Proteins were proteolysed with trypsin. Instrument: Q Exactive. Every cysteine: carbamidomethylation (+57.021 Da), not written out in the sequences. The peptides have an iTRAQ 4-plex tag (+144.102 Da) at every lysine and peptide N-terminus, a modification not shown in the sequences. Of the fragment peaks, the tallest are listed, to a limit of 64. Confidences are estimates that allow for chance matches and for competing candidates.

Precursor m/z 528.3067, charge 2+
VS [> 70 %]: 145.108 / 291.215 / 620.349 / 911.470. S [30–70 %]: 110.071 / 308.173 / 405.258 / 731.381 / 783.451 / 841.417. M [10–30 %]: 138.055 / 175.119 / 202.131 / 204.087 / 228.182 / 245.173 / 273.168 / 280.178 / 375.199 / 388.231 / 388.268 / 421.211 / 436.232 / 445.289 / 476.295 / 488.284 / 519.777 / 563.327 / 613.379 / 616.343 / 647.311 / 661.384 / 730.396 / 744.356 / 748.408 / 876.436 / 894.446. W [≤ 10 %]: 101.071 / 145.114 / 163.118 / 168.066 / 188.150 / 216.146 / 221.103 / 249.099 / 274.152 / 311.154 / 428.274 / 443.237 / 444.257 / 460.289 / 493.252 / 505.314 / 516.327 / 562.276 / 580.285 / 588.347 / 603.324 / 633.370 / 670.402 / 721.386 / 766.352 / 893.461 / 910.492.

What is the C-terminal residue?
K = lysine.

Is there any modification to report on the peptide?
No, there is none to report.

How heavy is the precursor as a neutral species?
1054.599 Da, from (m/z − 1.00728) × 2.

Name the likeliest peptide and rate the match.
GAPGSPGPK - very strong, 98%

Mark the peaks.
intact tag 145.108, b(1) 202.131, a(2) 245.173, b(2) 273.168, y(1) 291.215, y(2) 388.268, y(3) 445.289, y(7) 783.451

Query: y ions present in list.
y1, y2, y3 and y7.

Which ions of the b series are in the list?
b1 and b2.